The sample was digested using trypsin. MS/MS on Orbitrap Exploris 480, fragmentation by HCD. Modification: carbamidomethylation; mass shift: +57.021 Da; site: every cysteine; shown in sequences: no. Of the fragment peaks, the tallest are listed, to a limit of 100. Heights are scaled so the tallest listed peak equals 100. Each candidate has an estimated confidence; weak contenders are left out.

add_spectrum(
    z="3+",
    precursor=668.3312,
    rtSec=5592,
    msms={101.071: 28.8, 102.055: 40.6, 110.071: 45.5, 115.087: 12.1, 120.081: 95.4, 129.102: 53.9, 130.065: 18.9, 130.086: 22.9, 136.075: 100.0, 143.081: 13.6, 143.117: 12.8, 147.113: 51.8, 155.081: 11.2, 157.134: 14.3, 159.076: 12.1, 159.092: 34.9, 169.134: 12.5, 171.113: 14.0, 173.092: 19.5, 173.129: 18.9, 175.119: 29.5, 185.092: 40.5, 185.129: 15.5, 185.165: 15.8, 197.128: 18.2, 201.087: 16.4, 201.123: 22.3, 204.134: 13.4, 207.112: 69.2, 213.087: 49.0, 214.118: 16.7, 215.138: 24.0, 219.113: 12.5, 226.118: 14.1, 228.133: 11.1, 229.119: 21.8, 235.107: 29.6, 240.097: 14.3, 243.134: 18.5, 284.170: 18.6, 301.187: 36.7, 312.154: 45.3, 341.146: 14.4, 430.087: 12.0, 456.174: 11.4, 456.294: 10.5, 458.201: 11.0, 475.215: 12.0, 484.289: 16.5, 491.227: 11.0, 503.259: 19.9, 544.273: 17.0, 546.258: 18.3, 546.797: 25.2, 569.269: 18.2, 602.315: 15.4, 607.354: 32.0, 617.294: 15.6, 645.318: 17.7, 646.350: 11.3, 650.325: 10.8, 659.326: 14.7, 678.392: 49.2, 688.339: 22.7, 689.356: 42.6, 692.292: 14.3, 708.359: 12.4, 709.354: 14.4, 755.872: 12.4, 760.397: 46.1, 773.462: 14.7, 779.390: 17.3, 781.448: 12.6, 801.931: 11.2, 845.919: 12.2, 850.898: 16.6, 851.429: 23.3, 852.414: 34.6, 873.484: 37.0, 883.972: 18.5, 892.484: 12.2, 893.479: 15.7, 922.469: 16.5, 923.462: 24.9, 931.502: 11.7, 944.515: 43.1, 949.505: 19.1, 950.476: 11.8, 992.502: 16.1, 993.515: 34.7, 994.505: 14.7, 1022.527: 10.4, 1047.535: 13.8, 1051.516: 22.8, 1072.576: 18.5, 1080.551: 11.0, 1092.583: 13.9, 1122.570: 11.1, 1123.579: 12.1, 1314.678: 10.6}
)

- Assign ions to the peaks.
  147.113 [y1], 284.170 [y2], 484.289 [y4], 760.397 [y6], 873.484 [y7], 944.515 [y8], 1072.576 [y9], 213.087 [b2], 312.154 [b3], 475.215 [b4], 546.258 [b5], 617.294 [b6], 688.339 [b7], 129.102 [y1-H2O], 130.086 [y1-NH3], 755.872 [y14-H2O^2], 185.092 [a2], 214.118 [int(AAA)], 101.071 [Imm-Q], 102.055 [Imm-E], 110.071 [Imm-H], 120.081 [Imm-F], 136.075 [Imm-Y]

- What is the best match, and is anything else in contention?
  DPVYAAADQQALFESLHK - confident

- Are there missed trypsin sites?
  Missed cleavages: none.

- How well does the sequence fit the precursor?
  Against the calculated m/z of 668.3338, the error is -3.9 ppm.